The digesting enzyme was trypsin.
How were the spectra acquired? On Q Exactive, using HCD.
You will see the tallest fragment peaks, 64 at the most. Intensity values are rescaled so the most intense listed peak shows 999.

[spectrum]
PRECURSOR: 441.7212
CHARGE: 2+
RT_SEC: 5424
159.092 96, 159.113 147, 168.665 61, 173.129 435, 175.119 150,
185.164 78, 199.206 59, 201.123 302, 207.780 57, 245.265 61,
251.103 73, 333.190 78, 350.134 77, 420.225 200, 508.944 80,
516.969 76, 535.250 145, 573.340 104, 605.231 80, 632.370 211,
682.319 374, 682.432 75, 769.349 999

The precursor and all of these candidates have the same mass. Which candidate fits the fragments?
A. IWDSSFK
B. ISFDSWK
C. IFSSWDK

Answer: B (ISFDSWK). How many b and y ions does each candidate match? 1 for A, 6 for B and 2 for C.

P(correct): 99%
Annotated peaks: 159.09 imm. W; 173.13 a2; 201.12 b2; 333.19 y2; 350.13 int. SFD; 420.23 y3; 535.25 y4; 682.32 y5; 769.35 y6